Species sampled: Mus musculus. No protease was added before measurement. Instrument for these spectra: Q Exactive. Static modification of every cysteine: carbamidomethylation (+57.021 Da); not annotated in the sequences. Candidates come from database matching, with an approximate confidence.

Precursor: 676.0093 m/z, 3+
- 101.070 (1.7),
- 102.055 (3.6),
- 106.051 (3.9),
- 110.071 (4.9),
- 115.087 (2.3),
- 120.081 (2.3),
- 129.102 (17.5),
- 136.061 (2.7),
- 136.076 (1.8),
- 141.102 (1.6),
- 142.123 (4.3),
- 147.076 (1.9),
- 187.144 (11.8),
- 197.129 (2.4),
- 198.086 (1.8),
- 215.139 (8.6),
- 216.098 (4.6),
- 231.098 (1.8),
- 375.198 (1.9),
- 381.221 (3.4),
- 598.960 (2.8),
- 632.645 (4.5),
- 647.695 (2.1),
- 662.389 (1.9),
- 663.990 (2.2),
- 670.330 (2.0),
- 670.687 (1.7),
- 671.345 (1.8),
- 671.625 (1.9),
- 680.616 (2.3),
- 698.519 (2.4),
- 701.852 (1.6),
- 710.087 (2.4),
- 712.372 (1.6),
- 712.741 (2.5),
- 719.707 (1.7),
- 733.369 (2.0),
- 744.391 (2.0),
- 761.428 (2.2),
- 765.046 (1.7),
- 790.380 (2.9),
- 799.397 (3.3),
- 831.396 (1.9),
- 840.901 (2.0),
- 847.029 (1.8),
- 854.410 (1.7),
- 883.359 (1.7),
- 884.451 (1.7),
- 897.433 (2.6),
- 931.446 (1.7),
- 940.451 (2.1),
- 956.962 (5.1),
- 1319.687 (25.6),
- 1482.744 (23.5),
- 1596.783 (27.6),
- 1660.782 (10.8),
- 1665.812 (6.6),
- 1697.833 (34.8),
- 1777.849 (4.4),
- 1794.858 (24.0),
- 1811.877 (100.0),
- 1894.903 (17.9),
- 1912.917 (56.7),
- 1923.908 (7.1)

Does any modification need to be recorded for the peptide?
No, there is none to report.

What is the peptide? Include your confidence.
ITNTNYGICLDSRRSKQ 99%

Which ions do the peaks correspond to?
1811.88 y15, 1912.92 y16, 1697.83 y14, 1596.78 y13, 1319.69 y11, 1794.86 y15-NH3, 1482.74 y12, 1894.90 y16-H2O, 187.14 a2, 215.14 b2, 956.96 y16^2+, 216.10 TN internal, 381.22 y6^2+, 790.38 y13-NH3^2+, 897.43 y15-H2O^2+, 197.13 b2-H2O, 840.90 y14-NH3^2+, 670.33 p-NH3^3+, 733.37 y12-NH3^2+, 147.08 y1, 136.08 Imm-Y, 198.09 TN-H2O internal, 101.07 Imm-Q

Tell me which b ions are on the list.
b2.